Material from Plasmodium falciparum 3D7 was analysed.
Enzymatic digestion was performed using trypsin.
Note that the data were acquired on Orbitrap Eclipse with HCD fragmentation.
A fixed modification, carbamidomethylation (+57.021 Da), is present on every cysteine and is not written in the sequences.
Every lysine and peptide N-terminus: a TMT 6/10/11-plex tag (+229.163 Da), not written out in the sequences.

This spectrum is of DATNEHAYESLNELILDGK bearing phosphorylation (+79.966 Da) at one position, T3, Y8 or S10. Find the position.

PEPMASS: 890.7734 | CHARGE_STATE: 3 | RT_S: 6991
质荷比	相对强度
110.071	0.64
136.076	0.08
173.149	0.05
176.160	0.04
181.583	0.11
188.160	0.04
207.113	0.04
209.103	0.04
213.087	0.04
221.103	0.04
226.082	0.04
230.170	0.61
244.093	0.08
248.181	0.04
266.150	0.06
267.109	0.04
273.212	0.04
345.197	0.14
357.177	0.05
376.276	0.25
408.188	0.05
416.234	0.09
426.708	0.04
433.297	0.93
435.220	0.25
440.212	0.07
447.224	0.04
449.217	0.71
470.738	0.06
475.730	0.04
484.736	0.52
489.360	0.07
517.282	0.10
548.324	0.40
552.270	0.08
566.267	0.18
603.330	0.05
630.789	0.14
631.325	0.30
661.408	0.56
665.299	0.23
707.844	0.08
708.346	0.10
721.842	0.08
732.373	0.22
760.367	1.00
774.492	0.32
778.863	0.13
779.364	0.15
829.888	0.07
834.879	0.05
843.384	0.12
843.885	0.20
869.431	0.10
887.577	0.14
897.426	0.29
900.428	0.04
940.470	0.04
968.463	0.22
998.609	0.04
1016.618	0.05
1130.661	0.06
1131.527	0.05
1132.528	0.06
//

Take b(8)++ at 566.267, b(9)++ at 630.789 and b(8) at 1131.527: this evidence fits S10 and not Y8. The fragment evidence, b(6)++ at 449.217, b(7)++ at 484.736 and b(5) at 760.367, agrees with S10 but not with T3. site: S10 | peptide: DATNEHAYES[Phospho]LNELILDGK.

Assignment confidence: 0.99
What each peak is: 376.276: y(1), 433.297: y(2), 548.324: y(3), 661.408: y(4), 774.492: y(5), 887.577: y(6), 1016.618: y(7), 1130.661: y(8), 345.197: b(1), 416.234: b(2), 517.282: b(3), 631.325: b(4), 760.367: b(5), 897.426: b(6), 449.217: b(6)++, 968.463: b(7), 484.736: b(7)++, 1131.527: b(8), 566.267: b(8)++, 630.789: b(9)++, 266.150: y(3)-NH3++, 998.609: y(7)-H2O, 440.212: b(6)-H2O++, 475.730: b(7)-H2O++, 665.299: b(10)-H3PO4++, 721.842: b(11)-H3PO4++, 778.863: b(12)-H3PO4++, 843.384: b(13)-H3PO4++, 603.330: a(4), 732.373: a(5), 869.431: a(6), 940.470: a(7), 209.103: internal HA, 226.082: internal NE-H2O, 244.093: internal NE, 267.109: internal EH, 357.177: internal LNE, 110.071: imm H, 136.076: imm Y, 230.170: intact tag, 779.364: b(12)-H3PO4++ isotope, 843.885: b(13)-H3PO4++ isotope, 1132.528: b(8) isotope